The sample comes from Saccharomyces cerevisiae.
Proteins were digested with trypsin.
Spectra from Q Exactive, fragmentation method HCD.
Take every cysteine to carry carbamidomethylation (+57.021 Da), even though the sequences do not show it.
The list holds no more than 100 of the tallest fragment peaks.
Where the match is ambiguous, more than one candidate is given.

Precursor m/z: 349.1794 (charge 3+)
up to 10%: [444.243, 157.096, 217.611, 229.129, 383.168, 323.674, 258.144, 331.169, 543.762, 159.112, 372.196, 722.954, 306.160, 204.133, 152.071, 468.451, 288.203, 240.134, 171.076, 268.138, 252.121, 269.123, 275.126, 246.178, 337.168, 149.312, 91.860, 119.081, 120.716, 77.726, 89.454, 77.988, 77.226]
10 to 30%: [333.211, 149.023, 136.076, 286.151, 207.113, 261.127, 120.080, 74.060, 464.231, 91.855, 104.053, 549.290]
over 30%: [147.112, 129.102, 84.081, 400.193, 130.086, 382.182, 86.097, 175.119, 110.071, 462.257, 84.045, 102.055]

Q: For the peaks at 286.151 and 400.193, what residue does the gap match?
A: The spacing comes out at 114.042. That corresponds to asparagine (N), residue mass 114.043.

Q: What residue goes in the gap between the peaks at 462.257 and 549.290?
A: Here the gap is 87.033, a match for serine (S) with its residue mass of 87.032.

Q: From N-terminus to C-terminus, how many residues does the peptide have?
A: A total of 9 residues.

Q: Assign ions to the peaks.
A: 147.11 [y1 +K] | 74.06 [y1++] | 246.18 [y2 +V] | 333.21 [y3 +S] | 462.26 [y4 +E] | 549.29 [y5 +S] | 323.67 [y6++ +P] | 286.15 [b2 +ER] | 400.19 [b3 +N] | 129.10 [y1-H2O] | 130.09 [y1-NH3] | 444.24 [y4-H2O] | 268.14 [b2-H2O] | 269.12 [b2-NH3] | 382.18 [b3-H2O] | 383.17 [b3-NH3] | 102.06 [a1] | 372.20 [a3] | 84.05 [immonium E-H2O] | 84.08 [immonium K-NH3]

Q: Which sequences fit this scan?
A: ERNPSESVK 99%